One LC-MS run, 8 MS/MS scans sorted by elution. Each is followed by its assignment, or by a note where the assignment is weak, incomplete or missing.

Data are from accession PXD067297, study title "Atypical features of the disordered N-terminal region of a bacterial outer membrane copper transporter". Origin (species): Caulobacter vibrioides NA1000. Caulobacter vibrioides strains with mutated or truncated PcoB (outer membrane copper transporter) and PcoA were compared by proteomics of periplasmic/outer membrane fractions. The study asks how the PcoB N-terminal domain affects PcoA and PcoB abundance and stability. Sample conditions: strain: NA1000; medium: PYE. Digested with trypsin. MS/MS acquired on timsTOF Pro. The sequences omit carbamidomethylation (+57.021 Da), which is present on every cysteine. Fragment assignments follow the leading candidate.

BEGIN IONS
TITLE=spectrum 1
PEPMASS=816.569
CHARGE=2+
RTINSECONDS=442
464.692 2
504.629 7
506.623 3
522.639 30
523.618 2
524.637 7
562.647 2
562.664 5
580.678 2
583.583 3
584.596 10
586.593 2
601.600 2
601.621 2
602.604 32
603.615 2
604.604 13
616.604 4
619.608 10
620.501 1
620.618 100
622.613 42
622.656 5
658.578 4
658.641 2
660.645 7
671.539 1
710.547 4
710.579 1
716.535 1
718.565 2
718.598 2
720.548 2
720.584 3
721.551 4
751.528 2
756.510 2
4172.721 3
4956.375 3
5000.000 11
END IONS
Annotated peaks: none
Leading candidate: no confident match
Precursor neutral mass: 1631.123 Da

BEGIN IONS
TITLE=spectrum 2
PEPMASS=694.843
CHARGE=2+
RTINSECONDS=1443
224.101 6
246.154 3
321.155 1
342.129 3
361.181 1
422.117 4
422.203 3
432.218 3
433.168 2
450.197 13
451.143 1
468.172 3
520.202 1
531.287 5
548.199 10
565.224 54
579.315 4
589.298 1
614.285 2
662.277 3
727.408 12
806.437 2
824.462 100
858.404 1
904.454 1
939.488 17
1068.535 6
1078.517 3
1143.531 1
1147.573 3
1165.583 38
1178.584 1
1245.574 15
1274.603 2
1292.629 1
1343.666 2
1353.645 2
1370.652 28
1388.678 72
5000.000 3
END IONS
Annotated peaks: none
Leading candidate: none found
Precursor neutral mass: 1387.671 Da

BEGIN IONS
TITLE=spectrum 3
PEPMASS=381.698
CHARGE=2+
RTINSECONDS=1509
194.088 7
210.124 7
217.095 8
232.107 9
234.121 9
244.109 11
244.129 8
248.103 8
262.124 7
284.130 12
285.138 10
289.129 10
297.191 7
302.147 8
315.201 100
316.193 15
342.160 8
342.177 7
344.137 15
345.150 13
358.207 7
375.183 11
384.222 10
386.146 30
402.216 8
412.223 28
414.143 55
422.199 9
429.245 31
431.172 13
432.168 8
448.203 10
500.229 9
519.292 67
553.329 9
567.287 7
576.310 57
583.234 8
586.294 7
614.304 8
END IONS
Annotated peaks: none
Leading candidate: unidentified
Precursor neutral mass: 761.381 Da

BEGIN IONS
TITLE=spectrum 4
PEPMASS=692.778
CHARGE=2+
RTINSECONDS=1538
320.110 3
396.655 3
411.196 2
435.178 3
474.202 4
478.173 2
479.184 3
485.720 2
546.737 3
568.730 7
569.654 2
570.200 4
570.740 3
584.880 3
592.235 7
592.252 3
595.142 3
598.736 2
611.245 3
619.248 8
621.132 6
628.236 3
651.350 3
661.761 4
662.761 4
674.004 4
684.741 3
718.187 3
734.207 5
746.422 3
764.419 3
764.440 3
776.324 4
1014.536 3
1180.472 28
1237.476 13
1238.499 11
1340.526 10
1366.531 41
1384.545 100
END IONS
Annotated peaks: none
Leading candidate: not identified
Precursor neutral mass: 1383.541 Da

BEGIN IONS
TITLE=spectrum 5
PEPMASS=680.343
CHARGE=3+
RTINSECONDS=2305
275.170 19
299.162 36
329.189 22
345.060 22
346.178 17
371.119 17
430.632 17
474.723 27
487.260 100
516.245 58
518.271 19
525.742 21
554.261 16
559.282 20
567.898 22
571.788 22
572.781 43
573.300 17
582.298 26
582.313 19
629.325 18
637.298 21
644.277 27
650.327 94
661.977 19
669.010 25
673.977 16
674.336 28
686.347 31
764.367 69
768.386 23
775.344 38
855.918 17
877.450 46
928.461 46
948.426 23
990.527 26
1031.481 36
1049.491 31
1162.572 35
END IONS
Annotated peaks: none
Leading candidate: unknown
Precursor neutral mass: 2038.007 Da

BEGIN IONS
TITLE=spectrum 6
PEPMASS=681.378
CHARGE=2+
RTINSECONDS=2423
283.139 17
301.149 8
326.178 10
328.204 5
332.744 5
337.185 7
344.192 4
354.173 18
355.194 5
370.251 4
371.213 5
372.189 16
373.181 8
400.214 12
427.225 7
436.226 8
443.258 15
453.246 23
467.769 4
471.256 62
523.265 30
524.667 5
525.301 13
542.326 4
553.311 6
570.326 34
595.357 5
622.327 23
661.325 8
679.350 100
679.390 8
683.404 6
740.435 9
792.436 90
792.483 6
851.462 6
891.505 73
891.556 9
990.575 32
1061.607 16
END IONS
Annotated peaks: none
Leading candidate: no reliable match
Precursor neutral mass: 1360.741 Da

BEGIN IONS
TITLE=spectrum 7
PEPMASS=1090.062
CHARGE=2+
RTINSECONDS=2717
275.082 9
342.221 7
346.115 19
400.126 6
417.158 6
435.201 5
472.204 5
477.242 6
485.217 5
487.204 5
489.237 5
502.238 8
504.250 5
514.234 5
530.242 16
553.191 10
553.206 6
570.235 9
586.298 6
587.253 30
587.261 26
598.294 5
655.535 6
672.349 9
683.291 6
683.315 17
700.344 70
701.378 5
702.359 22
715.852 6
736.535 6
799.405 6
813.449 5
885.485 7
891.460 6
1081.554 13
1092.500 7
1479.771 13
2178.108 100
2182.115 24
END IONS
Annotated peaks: none
Leading candidate: none found
Precursor neutral mass: 2178.109 Da
Seems to contain ions of: NCAALGIPAGTNIIYTSSVAGK, 2+, precursor 1089.56. Ions: b2 275.082, b3 346.115, b4 417.158, b5 530.242, b6 587.261, b7 700.344

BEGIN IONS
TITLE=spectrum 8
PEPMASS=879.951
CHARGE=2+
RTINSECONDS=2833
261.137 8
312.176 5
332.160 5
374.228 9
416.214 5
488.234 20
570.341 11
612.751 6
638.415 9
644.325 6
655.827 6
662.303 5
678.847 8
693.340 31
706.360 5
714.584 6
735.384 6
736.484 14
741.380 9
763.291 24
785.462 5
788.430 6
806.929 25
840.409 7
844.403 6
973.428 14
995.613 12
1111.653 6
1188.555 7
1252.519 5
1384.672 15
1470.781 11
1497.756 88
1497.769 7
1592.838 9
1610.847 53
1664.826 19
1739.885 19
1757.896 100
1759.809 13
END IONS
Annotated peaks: none
Leading candidate: unassigned
Precursor neutral mass: 1757.887 Da